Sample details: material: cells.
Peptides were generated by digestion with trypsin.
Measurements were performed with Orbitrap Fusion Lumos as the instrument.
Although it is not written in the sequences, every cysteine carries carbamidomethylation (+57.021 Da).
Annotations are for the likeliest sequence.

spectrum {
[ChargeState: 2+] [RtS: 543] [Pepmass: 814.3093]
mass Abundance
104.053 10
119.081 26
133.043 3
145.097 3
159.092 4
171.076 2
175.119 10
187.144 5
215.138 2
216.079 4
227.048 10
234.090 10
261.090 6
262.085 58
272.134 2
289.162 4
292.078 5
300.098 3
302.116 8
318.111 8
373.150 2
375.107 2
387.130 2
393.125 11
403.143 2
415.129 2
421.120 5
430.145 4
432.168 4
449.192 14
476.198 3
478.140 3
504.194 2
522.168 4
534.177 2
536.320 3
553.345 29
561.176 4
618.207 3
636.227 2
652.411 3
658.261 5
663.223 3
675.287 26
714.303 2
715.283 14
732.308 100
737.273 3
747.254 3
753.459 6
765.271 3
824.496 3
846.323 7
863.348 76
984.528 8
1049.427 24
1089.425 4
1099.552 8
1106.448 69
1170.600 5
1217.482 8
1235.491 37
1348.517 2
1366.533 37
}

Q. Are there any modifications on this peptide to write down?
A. None to report.

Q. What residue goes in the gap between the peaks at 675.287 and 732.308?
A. The interval measures 57.021 and matches glycine (G), residue mass 57.021.

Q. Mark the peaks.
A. 732.31 -> y(6)+; 863.35 -> y(7)+; 1106.45 -> y(9)+; 262.09 -> b(2)+; 1366.53 -> y(11)+; 1235.49 -> y(10)+; 675.29 -> y(5)+; 1049.43 -> y(8)+; 449.19 -> y(3)+; 715.28 -> y(6)-NH3+; 393.13 -> b(3)+; 104.05 -> Imm-M; 234.09 -> a(2)+; 175.12 -> y(1)+; 318.11 -> MEG internal; 1217.48 -> y(10)-H2O+; 846.32 -> y(7)-NH3+; 261.09 -> ME internal; 421.12 -> CME internal; 658.26 -> y(5)-NH3+; 292.08 -> CM internal; 289.16 -> y(2)+; 432.17 -> y(3)-NH3+; 561.18 -> b(5)-H2O+; 1089.43 -> y(9)-NH3+; 522.17 -> b(4)+; 159.09 -> Imm-W; 737.27 -> a(6)+; 747.25 -> b(6)-H2O+; 133.04 -> Imm-C(cam); 478.14 -> CMEG internal; 300.10 -> MEG-H2O internal; 765.27 -> b(6)+; 373.15 -> EGW internal; 272.13 -> y(2)-NH3+; 387.13 -> PEC internal; 504.19 -> MEGW internal; 1348.52 -> y(11)-H2O+; 714.30 -> y(6)-H2O+

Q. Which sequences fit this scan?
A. TCMEGWMGPECNR
Certainty: 99%
Competing matches: none close

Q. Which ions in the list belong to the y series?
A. y1, y2, y3, y5, y6, y7, y8, y9, y10 and y11.

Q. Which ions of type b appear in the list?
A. b2, b3, b4 and b6.